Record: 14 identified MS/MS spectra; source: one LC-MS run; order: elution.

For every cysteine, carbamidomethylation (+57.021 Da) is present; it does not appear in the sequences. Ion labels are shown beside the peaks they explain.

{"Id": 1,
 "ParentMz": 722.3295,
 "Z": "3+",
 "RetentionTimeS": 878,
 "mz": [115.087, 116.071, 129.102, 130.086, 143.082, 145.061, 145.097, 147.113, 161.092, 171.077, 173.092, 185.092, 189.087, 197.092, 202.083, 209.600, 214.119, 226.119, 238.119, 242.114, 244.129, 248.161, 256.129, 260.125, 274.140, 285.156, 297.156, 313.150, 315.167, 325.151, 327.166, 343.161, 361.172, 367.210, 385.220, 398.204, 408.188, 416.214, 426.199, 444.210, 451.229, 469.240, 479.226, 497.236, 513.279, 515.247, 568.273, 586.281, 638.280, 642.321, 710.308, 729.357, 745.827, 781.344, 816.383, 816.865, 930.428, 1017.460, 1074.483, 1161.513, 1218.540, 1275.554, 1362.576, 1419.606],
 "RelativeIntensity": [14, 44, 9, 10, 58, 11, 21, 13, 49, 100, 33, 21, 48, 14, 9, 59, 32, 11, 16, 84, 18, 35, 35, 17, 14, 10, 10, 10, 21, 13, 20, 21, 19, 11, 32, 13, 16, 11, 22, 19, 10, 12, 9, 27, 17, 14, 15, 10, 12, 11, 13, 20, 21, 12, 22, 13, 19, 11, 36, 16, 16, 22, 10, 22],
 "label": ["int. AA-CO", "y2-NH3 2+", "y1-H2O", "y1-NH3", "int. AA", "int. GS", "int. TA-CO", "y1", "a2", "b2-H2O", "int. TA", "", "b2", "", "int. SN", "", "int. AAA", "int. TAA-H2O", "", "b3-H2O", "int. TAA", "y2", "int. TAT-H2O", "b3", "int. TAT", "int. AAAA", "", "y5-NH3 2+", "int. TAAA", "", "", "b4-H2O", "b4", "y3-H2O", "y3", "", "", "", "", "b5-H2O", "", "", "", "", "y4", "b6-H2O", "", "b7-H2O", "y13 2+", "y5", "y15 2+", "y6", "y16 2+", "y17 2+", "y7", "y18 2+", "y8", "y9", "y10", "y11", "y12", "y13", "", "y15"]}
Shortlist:
1. STATTAAAAGSGGSGSNSSEQHTK - confident
Mods: none; Explained intensity: 79%; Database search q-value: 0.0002; Order taken from the database: S1-T2, T5-A6, G10-S11

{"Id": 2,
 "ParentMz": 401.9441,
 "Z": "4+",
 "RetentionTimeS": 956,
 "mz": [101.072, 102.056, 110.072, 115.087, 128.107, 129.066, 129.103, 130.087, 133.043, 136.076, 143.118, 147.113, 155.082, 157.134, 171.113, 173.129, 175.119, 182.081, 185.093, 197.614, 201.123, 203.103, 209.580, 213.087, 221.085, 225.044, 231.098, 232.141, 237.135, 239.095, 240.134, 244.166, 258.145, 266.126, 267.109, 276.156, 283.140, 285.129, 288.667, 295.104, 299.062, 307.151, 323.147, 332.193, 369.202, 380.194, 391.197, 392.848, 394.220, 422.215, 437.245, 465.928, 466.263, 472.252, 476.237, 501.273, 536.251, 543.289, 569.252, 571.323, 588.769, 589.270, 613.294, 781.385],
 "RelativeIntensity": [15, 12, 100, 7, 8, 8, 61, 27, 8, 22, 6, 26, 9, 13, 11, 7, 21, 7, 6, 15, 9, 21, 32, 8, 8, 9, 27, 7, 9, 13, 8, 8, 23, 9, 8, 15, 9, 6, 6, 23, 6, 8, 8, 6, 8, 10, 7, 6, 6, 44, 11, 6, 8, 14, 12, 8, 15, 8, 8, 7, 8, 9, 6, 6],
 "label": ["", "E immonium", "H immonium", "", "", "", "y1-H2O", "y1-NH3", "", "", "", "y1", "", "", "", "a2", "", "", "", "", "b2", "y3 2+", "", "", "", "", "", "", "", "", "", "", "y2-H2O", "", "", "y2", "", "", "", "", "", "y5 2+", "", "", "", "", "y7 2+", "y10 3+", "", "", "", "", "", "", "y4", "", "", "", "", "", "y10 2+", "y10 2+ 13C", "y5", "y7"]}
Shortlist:
1. VTEVHEEPAHAEEK - confident
Mods: none; Explained intensity: 41%; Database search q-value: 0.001; Order taken from the database: V1-T2, E3-V4, H5-E7, P8-A9

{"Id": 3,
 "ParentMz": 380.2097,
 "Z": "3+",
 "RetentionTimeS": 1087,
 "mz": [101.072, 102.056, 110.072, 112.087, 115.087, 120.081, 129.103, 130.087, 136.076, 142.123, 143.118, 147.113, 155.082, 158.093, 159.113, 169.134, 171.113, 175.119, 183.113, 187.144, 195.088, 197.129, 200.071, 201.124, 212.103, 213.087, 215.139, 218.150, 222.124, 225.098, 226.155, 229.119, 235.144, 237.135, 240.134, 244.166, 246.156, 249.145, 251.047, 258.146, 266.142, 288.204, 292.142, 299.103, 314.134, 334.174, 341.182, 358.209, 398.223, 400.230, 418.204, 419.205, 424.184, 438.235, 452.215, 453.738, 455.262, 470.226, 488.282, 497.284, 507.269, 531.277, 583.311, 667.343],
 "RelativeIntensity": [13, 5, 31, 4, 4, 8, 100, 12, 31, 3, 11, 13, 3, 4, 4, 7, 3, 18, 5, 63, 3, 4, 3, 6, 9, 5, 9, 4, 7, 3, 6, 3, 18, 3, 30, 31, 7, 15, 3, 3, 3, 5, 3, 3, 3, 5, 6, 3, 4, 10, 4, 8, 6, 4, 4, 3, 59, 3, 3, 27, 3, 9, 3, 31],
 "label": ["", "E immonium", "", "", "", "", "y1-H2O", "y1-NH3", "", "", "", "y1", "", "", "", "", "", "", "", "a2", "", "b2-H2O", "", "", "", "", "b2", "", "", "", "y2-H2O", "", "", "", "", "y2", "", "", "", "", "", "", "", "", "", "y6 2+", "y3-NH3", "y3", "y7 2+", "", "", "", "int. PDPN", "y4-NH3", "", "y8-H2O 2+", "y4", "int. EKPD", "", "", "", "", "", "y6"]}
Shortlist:
1. TLEKPDPNPK - confident
Mods: none; Explained intensity: 50%; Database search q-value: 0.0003; Order taken from the database: T1-L2, P5-D6

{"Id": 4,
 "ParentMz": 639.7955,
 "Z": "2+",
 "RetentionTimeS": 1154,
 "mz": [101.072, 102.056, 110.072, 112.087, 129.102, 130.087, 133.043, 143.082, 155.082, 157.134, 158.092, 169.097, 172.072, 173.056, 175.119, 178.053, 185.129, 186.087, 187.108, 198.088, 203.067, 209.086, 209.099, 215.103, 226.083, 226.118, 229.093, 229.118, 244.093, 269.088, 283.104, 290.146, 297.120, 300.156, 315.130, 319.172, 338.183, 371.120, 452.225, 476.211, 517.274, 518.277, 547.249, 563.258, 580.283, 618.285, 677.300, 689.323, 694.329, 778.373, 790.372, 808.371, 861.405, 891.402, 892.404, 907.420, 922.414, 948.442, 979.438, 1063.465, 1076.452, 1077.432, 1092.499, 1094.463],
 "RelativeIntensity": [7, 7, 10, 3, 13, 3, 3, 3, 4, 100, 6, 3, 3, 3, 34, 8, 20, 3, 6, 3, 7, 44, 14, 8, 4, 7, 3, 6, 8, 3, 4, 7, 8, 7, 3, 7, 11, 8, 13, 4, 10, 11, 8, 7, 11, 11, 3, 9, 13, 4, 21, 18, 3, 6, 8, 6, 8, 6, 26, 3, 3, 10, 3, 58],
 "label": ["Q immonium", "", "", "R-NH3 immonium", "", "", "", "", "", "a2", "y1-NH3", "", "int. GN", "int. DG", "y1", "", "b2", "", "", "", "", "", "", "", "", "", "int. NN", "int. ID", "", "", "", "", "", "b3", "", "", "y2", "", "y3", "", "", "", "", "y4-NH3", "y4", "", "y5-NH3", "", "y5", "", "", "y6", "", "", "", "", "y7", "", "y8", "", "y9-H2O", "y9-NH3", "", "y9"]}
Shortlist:
1. AIDGNNNQNYR - confident
Mods: none; Explained intensity: 55%; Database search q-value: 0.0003; Order taken from the database: A1-I2

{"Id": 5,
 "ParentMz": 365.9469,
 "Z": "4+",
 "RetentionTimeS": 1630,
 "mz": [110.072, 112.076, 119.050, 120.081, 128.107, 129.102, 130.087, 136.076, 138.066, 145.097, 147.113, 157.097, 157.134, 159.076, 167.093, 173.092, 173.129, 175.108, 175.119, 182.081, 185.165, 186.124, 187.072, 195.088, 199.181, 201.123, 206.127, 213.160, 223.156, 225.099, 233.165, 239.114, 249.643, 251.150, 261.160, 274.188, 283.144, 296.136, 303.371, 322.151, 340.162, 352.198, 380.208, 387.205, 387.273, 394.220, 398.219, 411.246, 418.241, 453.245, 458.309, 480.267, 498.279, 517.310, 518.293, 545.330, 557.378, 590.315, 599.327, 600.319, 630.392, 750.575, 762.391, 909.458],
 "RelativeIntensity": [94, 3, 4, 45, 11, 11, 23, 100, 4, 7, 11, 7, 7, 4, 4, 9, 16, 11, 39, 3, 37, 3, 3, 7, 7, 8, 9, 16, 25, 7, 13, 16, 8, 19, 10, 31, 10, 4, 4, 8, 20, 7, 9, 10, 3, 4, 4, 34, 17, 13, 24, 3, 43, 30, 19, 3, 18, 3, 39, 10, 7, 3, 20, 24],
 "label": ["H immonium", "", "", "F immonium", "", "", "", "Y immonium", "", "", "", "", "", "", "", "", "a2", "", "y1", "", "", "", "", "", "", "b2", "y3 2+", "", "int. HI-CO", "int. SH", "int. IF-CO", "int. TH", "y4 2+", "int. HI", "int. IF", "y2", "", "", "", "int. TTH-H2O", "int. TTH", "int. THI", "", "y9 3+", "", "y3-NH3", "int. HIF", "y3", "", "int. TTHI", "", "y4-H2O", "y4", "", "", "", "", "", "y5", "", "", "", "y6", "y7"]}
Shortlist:
1. VTTHIFYTSHVR - confident
Mods: none; Explained intensity: 65%; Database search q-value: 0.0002; Order taken from the database: V1-T2, H4-I5

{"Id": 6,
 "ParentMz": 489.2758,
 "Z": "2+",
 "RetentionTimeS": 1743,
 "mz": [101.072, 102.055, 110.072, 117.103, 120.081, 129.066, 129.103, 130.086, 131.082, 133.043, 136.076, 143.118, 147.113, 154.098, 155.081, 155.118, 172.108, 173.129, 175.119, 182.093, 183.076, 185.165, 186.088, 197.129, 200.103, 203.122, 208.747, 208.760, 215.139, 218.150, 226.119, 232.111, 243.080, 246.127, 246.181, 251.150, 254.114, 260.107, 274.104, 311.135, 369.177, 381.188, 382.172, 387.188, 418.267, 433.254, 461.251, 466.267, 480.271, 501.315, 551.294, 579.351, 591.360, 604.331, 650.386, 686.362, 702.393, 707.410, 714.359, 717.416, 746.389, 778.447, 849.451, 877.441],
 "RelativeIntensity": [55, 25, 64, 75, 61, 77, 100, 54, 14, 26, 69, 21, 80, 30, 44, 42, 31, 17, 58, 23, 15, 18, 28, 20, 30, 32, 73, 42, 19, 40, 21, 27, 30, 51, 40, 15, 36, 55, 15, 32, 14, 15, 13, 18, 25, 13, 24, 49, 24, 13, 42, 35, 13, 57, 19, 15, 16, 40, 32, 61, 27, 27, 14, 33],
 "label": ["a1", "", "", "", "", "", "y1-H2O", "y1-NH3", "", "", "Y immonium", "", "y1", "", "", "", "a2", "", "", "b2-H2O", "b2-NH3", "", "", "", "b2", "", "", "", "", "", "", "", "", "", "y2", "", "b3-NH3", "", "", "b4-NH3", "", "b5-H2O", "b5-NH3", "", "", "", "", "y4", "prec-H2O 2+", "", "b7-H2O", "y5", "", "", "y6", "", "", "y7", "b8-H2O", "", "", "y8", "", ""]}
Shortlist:
1. QAAGALGYVK - confident
Mods: none; Explained intensity: 38%; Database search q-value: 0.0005; Order taken from the database: Q1-A2, G7-Y8

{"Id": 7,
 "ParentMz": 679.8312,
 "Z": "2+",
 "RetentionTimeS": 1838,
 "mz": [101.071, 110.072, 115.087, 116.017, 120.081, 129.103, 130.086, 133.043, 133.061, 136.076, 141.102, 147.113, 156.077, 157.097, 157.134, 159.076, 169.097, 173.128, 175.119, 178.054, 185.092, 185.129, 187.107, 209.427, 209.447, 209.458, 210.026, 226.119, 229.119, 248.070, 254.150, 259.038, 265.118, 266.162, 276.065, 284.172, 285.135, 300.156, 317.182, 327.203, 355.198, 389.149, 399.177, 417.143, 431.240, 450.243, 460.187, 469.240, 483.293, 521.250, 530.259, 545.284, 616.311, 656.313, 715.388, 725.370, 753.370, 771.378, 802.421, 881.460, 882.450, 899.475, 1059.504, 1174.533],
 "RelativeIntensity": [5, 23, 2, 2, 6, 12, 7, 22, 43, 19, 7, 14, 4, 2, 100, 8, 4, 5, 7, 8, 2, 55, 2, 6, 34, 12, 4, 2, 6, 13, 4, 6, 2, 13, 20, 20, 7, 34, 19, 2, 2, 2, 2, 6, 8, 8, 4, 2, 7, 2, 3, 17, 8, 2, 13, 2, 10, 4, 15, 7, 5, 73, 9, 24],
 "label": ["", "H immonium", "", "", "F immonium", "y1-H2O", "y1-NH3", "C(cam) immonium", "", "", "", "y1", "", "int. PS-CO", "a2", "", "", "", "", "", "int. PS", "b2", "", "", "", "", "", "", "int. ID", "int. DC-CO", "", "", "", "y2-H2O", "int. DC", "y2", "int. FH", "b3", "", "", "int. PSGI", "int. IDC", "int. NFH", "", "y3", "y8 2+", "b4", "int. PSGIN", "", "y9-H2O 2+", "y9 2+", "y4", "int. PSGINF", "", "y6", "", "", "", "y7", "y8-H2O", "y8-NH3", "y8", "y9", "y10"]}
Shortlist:
1. AIDCPSGINFHK - confident
Mods: only the fixed ones; Explained intensity: 70%; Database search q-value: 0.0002; Order taken from the database: A1-I2, G7-I8

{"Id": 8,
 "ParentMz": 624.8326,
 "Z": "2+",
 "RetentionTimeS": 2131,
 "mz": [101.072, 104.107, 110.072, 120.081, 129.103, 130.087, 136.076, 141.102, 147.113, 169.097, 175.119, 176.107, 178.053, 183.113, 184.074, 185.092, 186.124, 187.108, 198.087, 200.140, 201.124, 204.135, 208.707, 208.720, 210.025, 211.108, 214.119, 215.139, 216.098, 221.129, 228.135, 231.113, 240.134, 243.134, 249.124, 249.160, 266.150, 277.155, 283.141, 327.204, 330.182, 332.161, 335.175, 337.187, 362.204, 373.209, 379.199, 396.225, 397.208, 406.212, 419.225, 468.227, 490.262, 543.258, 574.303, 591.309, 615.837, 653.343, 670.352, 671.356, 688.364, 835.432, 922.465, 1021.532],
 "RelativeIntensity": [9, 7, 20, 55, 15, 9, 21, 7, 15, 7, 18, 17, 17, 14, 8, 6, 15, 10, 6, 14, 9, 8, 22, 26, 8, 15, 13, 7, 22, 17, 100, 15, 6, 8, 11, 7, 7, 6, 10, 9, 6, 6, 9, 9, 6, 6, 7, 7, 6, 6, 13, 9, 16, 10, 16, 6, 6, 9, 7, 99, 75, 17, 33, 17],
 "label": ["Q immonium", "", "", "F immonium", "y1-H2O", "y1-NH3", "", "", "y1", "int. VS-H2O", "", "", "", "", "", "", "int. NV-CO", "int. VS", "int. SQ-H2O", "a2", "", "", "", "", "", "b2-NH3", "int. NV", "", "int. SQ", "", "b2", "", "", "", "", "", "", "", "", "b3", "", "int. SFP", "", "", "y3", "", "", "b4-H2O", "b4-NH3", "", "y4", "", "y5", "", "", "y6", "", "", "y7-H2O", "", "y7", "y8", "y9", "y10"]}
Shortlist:
1. INVSFPTAGSQK - confident
Mods: none; Explained intensity: 52%; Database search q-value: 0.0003; Order taken from the database: I1-N2, S10-Q11
Another precursor seems to contribute: FTTNLPPAAMGK, 2+, precursor 624.33. Ions: y2 204.135, b2 249.124, y3 335.175, y4 406.212, y6 574.303, y7 671.356

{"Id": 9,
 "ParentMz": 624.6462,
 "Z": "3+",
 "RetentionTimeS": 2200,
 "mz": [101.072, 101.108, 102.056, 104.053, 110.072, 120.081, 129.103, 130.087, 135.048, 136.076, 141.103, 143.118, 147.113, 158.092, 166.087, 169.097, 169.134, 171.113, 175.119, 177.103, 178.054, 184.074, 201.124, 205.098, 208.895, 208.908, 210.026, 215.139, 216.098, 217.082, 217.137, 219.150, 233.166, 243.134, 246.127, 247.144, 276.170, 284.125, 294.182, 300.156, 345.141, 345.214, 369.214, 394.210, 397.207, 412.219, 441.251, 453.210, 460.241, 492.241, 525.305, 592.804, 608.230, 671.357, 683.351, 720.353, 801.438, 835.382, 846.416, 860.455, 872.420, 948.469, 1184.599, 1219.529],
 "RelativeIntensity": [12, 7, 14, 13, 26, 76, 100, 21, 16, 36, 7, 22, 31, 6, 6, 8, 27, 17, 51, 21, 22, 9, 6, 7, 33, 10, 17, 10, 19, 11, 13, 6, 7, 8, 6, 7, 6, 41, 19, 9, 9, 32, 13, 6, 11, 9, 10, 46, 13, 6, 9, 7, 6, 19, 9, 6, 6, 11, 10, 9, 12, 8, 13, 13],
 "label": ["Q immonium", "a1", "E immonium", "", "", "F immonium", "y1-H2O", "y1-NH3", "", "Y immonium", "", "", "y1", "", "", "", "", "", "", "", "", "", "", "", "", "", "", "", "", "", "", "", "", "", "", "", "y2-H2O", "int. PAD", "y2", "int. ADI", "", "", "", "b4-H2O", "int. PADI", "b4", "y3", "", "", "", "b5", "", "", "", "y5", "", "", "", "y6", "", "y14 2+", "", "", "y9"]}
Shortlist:
1. KPADIKDEEYNQFFK - confident
Mods: none; Explained intensity: 43%; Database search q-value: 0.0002; Order taken from the database: P2-D4, D7-E9, N11-Q12

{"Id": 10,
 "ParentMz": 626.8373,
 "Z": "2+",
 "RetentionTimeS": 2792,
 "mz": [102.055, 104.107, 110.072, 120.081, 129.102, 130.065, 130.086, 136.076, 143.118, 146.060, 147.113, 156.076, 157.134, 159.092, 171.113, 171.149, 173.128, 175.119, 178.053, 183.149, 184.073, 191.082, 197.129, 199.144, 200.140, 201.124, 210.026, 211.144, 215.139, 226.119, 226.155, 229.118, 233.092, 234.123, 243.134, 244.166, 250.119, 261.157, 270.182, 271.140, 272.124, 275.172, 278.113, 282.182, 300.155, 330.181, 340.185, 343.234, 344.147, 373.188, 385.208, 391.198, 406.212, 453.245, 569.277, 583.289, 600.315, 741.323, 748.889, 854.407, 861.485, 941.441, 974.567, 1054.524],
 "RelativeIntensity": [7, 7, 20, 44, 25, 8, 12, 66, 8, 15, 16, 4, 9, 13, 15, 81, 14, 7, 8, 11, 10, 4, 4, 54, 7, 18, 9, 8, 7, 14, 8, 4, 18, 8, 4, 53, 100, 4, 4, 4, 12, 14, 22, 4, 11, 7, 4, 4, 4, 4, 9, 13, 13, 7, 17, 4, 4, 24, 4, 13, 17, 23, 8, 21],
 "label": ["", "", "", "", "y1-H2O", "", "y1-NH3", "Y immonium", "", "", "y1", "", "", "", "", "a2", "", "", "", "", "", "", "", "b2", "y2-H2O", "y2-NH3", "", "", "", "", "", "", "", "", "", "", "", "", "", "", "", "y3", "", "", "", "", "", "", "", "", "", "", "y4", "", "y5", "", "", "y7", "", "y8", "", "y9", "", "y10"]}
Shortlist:
1. VVLSLGDYMGAK - confident
Mods: none; Explained intensity: 40%; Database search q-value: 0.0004; Order taken from the database: G6-D7, G10-A11

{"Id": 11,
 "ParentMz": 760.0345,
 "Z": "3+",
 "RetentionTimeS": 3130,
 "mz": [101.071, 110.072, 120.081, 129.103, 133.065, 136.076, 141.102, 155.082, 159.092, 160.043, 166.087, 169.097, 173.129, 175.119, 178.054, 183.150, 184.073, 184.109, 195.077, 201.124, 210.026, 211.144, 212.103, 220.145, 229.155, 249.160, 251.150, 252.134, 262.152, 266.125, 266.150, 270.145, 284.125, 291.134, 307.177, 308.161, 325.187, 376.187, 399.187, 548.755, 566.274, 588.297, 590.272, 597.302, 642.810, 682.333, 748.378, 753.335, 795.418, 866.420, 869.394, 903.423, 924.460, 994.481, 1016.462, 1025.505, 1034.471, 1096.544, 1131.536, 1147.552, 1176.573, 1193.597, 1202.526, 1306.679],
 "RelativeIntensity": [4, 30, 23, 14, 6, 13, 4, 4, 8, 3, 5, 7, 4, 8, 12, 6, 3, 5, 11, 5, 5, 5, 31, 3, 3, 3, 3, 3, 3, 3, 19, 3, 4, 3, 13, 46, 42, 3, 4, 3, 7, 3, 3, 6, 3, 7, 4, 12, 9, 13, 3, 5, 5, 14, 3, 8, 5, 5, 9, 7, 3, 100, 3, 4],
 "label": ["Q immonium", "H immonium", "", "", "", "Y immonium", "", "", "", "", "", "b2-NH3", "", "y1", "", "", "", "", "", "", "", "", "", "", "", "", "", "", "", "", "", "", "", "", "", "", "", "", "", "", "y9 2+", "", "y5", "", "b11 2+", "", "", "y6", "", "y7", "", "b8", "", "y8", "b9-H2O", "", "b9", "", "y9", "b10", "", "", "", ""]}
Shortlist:
1. KGVTCIEDMIHQIYTCGPR - probable
Mods: only the fixed ones; Explained intensity: 23%; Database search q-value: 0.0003; Order taken from the database: K1-D8, T15-P18

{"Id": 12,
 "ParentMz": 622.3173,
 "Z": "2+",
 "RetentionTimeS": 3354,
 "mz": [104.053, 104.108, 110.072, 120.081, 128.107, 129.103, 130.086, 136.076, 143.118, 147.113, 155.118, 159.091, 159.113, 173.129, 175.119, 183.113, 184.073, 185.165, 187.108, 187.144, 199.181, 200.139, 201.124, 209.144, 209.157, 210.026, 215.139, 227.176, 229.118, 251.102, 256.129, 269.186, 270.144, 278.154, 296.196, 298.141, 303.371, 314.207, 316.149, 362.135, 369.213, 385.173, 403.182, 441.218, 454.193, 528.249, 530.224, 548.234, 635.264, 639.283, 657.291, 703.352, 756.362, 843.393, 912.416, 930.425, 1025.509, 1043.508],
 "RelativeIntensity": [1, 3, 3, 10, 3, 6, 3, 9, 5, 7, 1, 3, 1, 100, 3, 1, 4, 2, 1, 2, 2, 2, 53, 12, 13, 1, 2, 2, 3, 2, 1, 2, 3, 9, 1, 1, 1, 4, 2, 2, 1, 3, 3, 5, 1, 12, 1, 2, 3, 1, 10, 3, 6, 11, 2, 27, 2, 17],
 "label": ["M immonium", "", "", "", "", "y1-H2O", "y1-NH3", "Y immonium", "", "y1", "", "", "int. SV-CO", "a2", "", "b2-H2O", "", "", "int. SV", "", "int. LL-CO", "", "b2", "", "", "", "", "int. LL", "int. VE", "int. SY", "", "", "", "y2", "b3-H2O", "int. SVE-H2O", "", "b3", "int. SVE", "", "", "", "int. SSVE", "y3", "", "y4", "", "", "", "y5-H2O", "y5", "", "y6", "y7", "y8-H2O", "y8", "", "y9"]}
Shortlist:
1. SLLSSVESYMK - confident
Mods: none; Explained intensity: 77%; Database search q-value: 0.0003; Order taken from the database: S1-L2

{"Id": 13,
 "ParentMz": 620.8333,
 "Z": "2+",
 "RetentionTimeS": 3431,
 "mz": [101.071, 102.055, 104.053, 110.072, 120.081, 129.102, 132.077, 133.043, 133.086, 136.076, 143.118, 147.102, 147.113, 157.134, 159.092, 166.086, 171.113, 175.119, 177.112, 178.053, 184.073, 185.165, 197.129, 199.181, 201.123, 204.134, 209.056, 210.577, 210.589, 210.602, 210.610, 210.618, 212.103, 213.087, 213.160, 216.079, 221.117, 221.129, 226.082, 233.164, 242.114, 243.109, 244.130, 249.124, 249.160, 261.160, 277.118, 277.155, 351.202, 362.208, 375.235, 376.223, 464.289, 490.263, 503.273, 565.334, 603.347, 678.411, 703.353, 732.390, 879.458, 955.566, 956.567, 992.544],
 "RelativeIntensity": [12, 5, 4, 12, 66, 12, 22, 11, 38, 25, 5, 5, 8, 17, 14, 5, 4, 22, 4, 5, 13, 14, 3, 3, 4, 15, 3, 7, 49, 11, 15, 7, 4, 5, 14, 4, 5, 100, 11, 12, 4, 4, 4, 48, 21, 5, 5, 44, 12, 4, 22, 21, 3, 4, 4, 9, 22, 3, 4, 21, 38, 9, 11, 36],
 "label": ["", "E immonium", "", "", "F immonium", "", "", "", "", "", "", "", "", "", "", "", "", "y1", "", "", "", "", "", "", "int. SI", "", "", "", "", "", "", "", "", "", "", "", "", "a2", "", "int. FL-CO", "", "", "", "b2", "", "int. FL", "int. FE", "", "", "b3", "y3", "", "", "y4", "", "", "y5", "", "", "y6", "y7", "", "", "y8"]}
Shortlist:
1. TFLFELDSIR - confident
Mods: none; Explained intensity: 43%; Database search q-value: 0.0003; Order taken from the database: T1-F2, S8-I9

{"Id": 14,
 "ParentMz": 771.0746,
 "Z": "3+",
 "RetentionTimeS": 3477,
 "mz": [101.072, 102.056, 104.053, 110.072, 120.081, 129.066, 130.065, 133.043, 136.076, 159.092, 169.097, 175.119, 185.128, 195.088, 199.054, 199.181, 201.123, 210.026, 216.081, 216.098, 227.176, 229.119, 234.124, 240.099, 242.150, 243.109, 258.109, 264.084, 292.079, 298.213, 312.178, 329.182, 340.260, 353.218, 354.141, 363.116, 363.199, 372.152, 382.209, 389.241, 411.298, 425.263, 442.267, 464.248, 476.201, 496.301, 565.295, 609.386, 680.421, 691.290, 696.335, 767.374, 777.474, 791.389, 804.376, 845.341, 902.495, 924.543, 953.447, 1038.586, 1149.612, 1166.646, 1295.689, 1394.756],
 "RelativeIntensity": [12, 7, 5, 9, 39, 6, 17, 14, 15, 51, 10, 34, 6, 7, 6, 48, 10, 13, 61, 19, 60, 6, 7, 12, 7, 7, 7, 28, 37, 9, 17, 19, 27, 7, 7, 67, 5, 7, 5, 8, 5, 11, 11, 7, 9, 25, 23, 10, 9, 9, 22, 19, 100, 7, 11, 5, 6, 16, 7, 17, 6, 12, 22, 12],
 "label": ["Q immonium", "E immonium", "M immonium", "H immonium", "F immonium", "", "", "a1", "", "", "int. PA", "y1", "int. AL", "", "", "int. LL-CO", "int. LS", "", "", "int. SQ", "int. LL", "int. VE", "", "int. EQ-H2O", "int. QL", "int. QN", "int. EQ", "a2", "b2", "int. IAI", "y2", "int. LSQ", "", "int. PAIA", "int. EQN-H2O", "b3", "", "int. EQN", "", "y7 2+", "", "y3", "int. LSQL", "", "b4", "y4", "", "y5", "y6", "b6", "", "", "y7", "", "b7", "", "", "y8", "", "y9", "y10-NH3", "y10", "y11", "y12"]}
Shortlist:
1. CMALSQLLVEQNFPAIAIHR - confident
Mods: only the fixed ones; Explained intensity: 71%; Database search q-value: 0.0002; Order taken from the database: C1-M2, S5-Q6

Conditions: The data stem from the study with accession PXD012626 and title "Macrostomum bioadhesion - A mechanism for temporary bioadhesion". The specimen is from Macrostomum lignano. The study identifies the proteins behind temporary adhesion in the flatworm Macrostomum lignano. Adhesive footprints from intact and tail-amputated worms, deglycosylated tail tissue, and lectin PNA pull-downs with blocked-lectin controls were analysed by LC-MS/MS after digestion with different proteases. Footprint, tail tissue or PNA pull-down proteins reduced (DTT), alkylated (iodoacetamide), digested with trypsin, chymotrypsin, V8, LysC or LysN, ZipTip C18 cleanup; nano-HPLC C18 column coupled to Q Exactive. Recorded for this sample: strain: DV1; material: tail tissue; extract: deglycosylated. The proteins were cleaved with trypsin. Instrument: Q Exactive, HCD.